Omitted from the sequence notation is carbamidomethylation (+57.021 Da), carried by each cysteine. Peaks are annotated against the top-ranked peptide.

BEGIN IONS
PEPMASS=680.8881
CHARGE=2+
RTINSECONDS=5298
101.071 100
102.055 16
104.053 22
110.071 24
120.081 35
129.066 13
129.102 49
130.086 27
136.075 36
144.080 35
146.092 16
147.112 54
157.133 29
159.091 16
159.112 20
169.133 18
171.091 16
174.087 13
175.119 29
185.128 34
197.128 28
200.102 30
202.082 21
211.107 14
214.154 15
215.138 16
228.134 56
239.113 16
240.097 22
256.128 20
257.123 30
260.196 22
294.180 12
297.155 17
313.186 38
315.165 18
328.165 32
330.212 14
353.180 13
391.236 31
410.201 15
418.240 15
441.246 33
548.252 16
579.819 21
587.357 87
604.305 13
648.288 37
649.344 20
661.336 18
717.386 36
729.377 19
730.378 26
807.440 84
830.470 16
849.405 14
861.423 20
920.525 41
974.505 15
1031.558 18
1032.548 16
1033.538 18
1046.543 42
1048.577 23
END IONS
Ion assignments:
imm Q: 101.071
y(5): 587.357
y(7): 807.440
y(1): 147.112
y(1)-18: 129.102
y(8): 920.525
b(3): 313.186
imm Y: 136.075
b(2): 185.128
b(4): 441.246
y(3): 391.236
a(2): 157.133
y(1)-17: 130.086
y(9): 1048.577
y(2): 260.196
imm M: 104.053
y(9)-17: 1031.558
Sequences that fit:
1. IAQQIGYPVMIK (confidence 99%)
Mods: none; Monoisotopic mass: 1359.7584 Da; Error: +2.4 ppm; Source protein: Propionyl-CoA carboxylase alpha chain, mitochondrial (PCCA, A0A671W3Z5); Protein positions: 204-215; Order not shown by the fragments: I1-A2, G6-Y7, P8-V9

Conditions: The sample analysed here came from Sparus aurata. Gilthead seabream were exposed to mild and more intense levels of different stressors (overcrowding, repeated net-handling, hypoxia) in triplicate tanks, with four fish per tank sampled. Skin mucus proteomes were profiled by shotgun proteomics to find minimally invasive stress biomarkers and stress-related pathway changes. Sample details: material: skin mucus; treatment: hypoxia. The protease here was trypsin. Instrument used: Q Exactive.